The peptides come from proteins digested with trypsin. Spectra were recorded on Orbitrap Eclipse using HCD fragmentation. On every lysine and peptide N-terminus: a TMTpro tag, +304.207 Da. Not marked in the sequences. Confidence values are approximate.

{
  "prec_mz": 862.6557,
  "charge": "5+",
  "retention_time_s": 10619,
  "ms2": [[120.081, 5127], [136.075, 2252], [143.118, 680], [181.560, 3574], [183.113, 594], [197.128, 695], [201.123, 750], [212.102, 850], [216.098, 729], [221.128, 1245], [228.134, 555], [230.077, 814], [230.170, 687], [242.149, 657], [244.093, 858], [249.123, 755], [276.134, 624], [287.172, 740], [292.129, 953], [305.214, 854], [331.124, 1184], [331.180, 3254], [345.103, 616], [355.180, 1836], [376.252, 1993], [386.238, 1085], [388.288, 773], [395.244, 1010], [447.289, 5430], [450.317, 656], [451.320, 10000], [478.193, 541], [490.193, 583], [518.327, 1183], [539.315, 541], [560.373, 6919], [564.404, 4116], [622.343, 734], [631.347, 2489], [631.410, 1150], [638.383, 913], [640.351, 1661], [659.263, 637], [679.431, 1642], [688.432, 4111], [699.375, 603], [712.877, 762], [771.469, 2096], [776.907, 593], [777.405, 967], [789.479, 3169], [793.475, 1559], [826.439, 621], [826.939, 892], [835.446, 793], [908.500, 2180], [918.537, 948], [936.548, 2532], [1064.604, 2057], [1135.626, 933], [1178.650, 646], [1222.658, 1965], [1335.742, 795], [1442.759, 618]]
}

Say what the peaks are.
m/z 451.320: y_1
m/z 560.373: b_3
m/z 447.289: b_2
m/z 120.081: imm F
m/z 564.404: y_2
m/z 688.432: b_4
m/z 789.479: b_5
m/z 936.548: b_6
m/z 136.075: imm Y
m/z 908.500: y_5
m/z 771.469: b_5-H2O
m/z 1064.604: b_7
m/z 376.252: b_1
m/z 1222.658: y_9
m/z 679.431: y_3
m/z 793.475: y_4
m/z 221.128: TF-CO internal
m/z 331.124: NDT internal
m/z 292.129: YQ internal
m/z 918.537: b_6-H2O
m/z 1135.626: y_8
m/z 244.093: DQ internal
m/z 305.214: cleaved tag
m/z 230.077: ND internal
m/z 1335.742: y_10
m/z 249.123: TF internal
m/z 201.123: VT internal
m/z 216.098: NT internal
m/z 242.149: IQ internal
m/z 1178.650: b_8
m/z 276.134: FQ internal
m/z 1442.759: b_10
m/z 345.103: DND internal
m/z 183.113: VT-H2O internal
m/z 228.134: QV internal
m/z 478.193: TFND internal

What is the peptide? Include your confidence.
AAIQTFQNTYQVLAVTFNDTSDQIISGGIDNDIK (confident, 99%)

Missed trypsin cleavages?
No.

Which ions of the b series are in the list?
b1, b2, b3, b4, b5, b6, b7, b8 and b10.